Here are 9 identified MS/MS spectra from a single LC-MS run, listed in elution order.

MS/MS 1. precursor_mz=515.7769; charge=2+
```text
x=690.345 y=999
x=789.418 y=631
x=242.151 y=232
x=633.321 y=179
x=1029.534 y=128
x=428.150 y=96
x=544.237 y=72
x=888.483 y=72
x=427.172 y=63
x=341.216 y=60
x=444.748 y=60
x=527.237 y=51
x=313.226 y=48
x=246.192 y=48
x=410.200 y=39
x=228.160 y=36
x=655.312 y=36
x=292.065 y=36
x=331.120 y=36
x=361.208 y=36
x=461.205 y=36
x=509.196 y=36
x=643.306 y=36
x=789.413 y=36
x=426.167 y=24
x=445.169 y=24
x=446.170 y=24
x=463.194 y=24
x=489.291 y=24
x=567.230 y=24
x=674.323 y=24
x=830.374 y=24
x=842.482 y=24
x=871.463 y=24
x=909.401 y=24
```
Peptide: AAVVGGNTDVK, probable, 90%
Elemental formula: C43H75N13O16; Mass error: -6.0 ppm; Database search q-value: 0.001
Ions assigned: 690.345 (y7) | 242.151 (b3) | 633.321 (y6) | 888.483 (y9) | 341.216 (b4) | 444.748 (y9++) | 313.226 (a4) | 361.208 (y3) | 789.413 (y8) | 871.463 (y9-NH3)

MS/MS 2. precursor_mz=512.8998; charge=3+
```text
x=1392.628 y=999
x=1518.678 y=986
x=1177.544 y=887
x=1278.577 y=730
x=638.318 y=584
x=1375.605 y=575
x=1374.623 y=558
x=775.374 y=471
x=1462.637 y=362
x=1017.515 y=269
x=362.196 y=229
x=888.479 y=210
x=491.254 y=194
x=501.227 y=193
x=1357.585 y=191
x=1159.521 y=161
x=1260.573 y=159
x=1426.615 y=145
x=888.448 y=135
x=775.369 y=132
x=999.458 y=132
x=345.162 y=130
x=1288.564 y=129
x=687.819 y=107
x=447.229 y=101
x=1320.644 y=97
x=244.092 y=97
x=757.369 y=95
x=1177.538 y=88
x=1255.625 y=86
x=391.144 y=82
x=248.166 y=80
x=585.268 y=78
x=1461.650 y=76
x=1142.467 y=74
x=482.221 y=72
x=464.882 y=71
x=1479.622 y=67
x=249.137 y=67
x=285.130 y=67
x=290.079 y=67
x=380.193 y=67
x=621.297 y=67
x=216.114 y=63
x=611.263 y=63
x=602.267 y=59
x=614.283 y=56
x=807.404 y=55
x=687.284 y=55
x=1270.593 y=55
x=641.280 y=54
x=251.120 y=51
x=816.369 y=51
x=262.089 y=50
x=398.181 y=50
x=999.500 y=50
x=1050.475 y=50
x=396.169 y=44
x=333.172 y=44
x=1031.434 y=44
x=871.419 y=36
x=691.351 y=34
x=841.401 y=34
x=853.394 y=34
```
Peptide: GSNTC[Carbamidomethyl]ELHFENTK, confident, 99%
Elemental formula: C63H97N19O24S; Mass error: +6.6 ppm; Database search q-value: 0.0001
Ions assigned: 1392.628 (y11) | 1278.577 (y10) | 638.318 (y5) | 1375.605 (y11-NH3) | 1374.623 (y11-H2O) | 775.374 (y6) | 1462.637 (y12-NH3) | 1017.515 (y8) | 491.254 (y4) | 1159.521 (y9-H2O) | 1260.573 (y10-H2O) | 888.448 (y7) | 687.819 (y11-H2O++) | 244.092 (internal-EN) | 757.369 (y6-H2O) | 1177.538 (y9) | 248.166 (y2) | 1461.650 (y12-H2O) | 464.882 (y11+++) | 290.079 (internal-C[Carbamidomethyl]E) | 380.193 (internal-ELH) | 621.297 (y5-NH3) | 687.284 (b12-NH3++) | 262.089 (internal-TC[Carbamidomethyl]) | 999.500 (y8-H2O) | 871.419 (y7-NH3)

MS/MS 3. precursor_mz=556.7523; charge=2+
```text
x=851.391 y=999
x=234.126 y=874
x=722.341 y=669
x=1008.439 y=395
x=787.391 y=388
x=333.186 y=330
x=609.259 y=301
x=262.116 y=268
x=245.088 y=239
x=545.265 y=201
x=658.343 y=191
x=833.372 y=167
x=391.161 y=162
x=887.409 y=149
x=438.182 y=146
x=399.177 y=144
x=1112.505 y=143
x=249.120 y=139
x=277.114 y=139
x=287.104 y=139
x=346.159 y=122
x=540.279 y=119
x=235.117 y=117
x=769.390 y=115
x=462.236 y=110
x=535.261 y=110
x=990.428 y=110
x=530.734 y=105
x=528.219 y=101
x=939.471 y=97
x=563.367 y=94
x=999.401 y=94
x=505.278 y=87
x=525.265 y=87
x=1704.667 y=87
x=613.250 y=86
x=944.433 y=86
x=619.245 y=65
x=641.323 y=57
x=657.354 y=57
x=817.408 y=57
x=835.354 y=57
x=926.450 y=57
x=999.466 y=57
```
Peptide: NFELM[Oxidation]EGEK, probable, 90%
Elemental formula: C47H73N11O18S; Mass error: +4.0 ppm; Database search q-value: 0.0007
Ions assigned: 851.391 (y7) | 234.126 (a2) | 722.341 (y6) | 787.391 (y7-CH4SO) | 609.259 (y5) | 262.116 (b2) | 245.088 (b2-NH3) | 658.343 (y6-CH4SO) | 833.372 (y7-H2O) | 391.161 (b3)

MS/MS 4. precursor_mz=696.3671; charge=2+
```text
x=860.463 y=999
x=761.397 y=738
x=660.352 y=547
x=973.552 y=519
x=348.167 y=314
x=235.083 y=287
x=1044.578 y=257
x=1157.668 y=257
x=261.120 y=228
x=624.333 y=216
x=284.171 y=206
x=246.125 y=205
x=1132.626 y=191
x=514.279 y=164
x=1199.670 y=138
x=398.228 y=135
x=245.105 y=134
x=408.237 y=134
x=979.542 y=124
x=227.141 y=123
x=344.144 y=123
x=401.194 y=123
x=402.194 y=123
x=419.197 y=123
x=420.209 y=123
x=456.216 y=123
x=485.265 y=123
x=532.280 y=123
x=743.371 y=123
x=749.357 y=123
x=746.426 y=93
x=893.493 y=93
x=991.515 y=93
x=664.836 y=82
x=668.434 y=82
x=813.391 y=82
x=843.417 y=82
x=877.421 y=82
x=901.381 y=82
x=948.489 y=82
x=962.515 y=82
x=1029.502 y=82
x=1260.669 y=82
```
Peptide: SM[Oxidation]LALVTGGGSGIGR, probable, 90%
Elemental formula: C57H102N18O20S; Mass error: -3.0 ppm; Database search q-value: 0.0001
Ions assigned: 860.463 (y10) | 761.397 (y9) | 660.352 (y8) | 973.552 (y11) | 1044.578 (y12) | 1157.668 (y13) | 514.279 (b5-H2O) | 419.197 (b4) | 532.280 (b5) | 743.371 (y9-H2O) | 843.417 (y10-NH3) | 1029.502 (b12-H2O)

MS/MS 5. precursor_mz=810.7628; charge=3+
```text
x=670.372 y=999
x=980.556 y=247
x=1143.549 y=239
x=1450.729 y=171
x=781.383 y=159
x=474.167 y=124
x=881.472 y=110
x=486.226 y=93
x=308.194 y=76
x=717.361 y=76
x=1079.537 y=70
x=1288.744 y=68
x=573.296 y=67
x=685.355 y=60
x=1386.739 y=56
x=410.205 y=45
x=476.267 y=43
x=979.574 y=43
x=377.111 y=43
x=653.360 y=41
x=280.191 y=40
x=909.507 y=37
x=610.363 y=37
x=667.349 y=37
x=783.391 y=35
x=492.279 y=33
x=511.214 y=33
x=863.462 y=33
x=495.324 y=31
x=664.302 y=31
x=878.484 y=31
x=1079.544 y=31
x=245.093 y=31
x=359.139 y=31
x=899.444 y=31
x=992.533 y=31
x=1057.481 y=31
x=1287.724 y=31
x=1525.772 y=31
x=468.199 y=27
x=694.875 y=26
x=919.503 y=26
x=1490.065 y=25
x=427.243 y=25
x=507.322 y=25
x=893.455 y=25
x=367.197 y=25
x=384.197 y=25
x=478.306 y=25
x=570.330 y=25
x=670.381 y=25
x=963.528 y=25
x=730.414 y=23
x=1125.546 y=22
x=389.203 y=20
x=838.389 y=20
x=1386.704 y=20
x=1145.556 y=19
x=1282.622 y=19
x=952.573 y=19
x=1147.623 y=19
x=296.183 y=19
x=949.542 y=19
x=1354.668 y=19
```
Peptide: AKPSSVDPVVPPIPM[Oxidation]NDPPPGFR, probable, 90%
Elemental formula: C110H172N28O32S; Mass error: +10.4 ppm; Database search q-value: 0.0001
Ions assigned: 670.372 (y6) | 980.556 (b10) | 1143.549 (y10) | 1450.729 (y13) | 474.167 (internal-PM[Oxidation]ND) | 881.472 (b9) | 486.226 (internal-PSSVD) | 717.361 (y13-NH3++) | 1079.537 (y10-CH4SO) | 685.355 (b7) | 476.267 (y4) | 667.349 (b7-H2O) | 863.462 (b9-H2O) | 359.139 (internal-PM[Oxidation]N) | 899.444 (y8) | 1287.724 (b13) | 367.197 (b4-NH3) | 384.197 (y7-H2O++) | 570.330 (b6) | 963.528 (b10-NH3)

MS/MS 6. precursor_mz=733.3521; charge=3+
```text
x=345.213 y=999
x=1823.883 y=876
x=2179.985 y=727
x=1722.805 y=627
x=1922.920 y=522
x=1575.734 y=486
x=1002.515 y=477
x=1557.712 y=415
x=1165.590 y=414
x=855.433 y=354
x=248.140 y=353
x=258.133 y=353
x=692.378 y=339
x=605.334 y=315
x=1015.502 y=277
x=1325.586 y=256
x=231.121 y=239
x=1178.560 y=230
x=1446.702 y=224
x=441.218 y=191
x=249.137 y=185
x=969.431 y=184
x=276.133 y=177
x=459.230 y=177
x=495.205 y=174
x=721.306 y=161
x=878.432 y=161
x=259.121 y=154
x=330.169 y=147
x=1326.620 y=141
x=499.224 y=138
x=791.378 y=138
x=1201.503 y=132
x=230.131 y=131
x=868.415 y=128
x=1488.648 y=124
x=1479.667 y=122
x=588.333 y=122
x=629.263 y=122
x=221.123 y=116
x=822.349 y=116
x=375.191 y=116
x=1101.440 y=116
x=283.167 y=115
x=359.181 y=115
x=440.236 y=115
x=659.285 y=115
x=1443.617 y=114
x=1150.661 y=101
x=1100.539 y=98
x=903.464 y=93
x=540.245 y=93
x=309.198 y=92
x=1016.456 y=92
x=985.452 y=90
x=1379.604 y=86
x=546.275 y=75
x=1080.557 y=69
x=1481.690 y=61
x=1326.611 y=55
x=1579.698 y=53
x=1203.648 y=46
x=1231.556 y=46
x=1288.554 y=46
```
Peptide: QFVTFEGSHYFYSPYPTK, probable, 90%
Elemental formula: C107H140N22O29; Mass error: +8.6 ppm; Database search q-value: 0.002
Ions assigned: 345.213 (y3) | 1722.805 (y14) | 1922.920 (y16) | 1575.734 (y13) | 1002.515 (y8) | 1557.712 (y13-H2O) | 1165.590 (y9) | 855.433 (y7) | 248.140 (a2) | 692.378 (y6) | 605.334 (y5) | 1325.586 (b11-H2O) | 1178.560 (b10-H2O) | 1446.702 (y12) | 276.133 (b2) | 459.230 (b4-NH3) | 791.378 (b7-H2O) | 1488.648 (b12-H2O) | 1016.456 (b9-NH3) | 985.452 (y8-NH3) | 1326.611 (b11-NH3)

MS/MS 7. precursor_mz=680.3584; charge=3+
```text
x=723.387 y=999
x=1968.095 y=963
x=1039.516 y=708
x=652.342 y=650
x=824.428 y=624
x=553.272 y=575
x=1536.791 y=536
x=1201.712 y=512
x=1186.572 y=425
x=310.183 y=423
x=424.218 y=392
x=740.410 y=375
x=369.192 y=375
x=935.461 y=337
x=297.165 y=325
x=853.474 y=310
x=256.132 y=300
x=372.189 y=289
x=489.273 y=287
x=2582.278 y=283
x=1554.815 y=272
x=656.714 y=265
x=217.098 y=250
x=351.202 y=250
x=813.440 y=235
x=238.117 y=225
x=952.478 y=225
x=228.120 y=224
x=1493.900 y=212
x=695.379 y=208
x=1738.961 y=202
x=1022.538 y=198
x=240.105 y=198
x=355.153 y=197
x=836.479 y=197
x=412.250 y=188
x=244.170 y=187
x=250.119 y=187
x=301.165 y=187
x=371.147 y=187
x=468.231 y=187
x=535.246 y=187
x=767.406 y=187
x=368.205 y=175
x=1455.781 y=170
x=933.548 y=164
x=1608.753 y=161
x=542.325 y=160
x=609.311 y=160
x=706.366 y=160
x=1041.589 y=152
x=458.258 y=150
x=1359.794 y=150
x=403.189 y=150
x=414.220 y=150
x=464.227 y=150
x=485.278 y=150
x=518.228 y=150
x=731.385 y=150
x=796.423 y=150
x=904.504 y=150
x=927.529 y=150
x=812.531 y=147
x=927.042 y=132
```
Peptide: INSVAPGTIFSQTAVENYK, probable, 90%
Elemental formula: C91H143N23O30; Mass error: +8.0 ppm; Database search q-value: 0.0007
Ions assigned: 723.387 (y6) | 1039.516 (y9) | 652.342 (y5) | 824.428 (y7) | 553.272 (y4) | 1536.791 (y14-H2O) | 1186.572 (y10) | 310.183 (y2) | 424.218 (y3) | 740.410 (b8) | 935.461 (y8-NH3) | 853.474 (b9) | 256.132 (internal-PGT) | 372.189 (internal-NSVA) | 1554.815 (y14) | 952.478 (y8) | 468.231 (y8-NH3++) | 535.246 (y4-H2O) | 485.278 (b5)

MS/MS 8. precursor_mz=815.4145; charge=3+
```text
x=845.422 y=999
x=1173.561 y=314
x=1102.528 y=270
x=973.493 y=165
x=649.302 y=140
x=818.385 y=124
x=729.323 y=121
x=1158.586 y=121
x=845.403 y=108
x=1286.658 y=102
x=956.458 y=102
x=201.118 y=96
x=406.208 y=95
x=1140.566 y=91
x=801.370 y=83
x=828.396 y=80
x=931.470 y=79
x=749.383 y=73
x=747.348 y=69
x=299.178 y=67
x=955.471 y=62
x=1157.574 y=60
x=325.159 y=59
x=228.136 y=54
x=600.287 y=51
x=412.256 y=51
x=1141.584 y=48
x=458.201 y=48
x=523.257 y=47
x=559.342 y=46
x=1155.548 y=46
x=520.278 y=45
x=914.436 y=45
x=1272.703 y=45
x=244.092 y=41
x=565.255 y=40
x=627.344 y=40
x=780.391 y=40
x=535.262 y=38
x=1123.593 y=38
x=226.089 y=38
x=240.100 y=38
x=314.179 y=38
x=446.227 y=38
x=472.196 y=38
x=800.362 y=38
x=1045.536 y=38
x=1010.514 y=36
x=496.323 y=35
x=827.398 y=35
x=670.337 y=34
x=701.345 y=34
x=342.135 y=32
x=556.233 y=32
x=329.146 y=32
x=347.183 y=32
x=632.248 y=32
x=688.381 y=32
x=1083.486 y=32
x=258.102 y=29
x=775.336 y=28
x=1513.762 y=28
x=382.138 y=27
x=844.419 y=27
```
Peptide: EVNEQFAINLIAEQPVNESGSR, probable, 90%
Elemental formula: C104H166N30O38; Mass error: +9.7 ppm; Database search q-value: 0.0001
Ions assigned: 1173.561 (y11) | 1102.528 (y10) | 973.493 (y9) | 649.302 (y6) | 818.385 (b7) | 729.323 (b6-H2O) | 1158.586 (b10) | 845.403 (y8) | 1286.658 (y12) | 956.458 (y9-NH3) | 406.208 (y4) | 1140.566 (b10-H2O) | 828.396 (y8-NH3) | 931.470 (b8) | 747.348 (b6) | 955.471 (y9-H2O) | 325.159 (b3-H2O) | 412.256 (internal-AINL) | 1141.584 (b10-NH3) | 1155.548 (y11-H2O) | 914.436 (b8-NH3) | 535.262 (y5) | 472.196 (b4) | 800.362 (b7-H2O) | 827.398 (y8-H2O) | 329.146 (internal-AEQ) | 1513.762 (y14)

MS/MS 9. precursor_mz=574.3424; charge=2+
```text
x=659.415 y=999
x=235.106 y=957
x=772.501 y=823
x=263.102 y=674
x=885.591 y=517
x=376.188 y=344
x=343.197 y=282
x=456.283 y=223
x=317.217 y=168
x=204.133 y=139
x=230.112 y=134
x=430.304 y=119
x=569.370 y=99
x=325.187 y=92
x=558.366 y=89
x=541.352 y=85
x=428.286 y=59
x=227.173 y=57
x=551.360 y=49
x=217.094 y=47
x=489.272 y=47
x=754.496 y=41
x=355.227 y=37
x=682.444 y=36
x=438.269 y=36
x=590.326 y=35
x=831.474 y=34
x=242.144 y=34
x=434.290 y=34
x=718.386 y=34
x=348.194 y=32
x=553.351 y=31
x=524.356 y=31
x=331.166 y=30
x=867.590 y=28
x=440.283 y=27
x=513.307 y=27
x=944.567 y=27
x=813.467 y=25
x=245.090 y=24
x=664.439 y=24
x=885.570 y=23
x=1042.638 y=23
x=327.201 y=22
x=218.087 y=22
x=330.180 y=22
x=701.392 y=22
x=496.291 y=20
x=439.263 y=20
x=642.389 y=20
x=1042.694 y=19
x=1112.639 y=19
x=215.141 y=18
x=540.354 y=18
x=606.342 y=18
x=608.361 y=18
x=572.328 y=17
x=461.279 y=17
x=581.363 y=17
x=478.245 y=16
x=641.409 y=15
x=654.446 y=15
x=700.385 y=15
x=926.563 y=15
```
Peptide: DFLITQLIGK, confident, 99%
Elemental formula: C54H90N12O15; Mass error: +4.7 ppm; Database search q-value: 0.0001
Ions assigned: 659.415 (y6) | 235.106 (a2) | 772.501 (y7) | 263.102 (b2) | 376.188 (b3) | 343.197 (internal-ITQ) | 456.283 (internal-LITQ) | 317.217 (y3) | 204.133 (y2) | 430.304 (y4) | 325.187 (internal-ITQ-H2O) | 558.366 (y5) | 489.272 (b4) | 754.496 (y7-H2O) | 590.326 (b5) | 831.474 (b7) | 434.290 (y8-H2O++) | 718.386 (b6) | 348.194 (a3) | 245.090 (b2-H2O) | 885.570 (y8) | 642.389 (y6-NH3) | 215.141 (internal-IT) | 461.279 (a4) | 641.409 (y6-H2O)

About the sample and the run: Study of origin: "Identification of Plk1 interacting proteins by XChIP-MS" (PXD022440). Organism of origin: Xenopus laevis. The study asks which chromatin-bound and nuclear proteins interact with Polo-like kinase 1 during unperturbed DNA replication in Xenopus egg extracts. Sperm nuclei replicated in extract for 15 or 60 minutes were cross-linked, their chromatin was sheared, and it was immunoprecipitated with anti-Plk1 or pre-immune control serum before shotgun proteomics. The peptides come from proteins digested with trypsin. The instrument in this experiment was TripleTOF 4600.